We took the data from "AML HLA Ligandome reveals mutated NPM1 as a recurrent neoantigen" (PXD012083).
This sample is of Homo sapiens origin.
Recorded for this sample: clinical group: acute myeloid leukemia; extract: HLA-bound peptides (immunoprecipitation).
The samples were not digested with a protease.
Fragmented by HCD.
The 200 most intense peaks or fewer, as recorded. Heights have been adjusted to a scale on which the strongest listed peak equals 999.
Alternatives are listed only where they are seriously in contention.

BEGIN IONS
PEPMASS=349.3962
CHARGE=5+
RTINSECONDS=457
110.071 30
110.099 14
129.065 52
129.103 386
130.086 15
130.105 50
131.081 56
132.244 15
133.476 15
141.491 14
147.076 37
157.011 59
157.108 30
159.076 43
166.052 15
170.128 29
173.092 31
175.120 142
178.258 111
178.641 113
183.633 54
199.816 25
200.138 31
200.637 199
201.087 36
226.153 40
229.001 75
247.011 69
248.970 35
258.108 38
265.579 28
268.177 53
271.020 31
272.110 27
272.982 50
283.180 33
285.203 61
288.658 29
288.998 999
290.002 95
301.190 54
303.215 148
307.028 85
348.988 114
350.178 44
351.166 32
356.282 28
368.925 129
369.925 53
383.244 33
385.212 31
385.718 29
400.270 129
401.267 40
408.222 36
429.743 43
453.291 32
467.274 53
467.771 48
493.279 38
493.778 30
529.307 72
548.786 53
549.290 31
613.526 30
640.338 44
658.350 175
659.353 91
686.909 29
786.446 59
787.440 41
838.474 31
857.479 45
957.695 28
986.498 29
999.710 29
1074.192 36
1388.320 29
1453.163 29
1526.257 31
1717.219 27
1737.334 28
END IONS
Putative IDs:
1) RKVSSAEGAAKEEPKR, probability 0.99
Error: +0.6 ppm
Bonds covered: 10 of 15
Species: Homo sapiens
Neutral mass: 1741.945 Da
Residues the ladder does not order: R1-K2, V3-E7
Peak labels: 157.108 = y1-18 | 175.120 = y1 | 183.633 = b3-18^2+ | 200.637 = y3^2+ | 258.108 = internal AEG | 268.177 = b2-17 | 285.203 = b2 | 303.215 = y2 | 356.282 = a3 | 383.244 = y3-17 | 385.212 = y6-17^2+ | 400.270 = y3 | 408.222 = b8^2+ | 453.291 = b4-18 | 493.279 = y9^2+ | 493.778 = y9^2+ M+1 | 529.307 = y4 | 548.786 = y10-18^2+ | 549.290 = y10-18^2+ M+1 | 640.338 = y5-18 | 658.350 = y5 | 659.353 = y5 M+1 | 786.446 = y6 | 857.479 = y7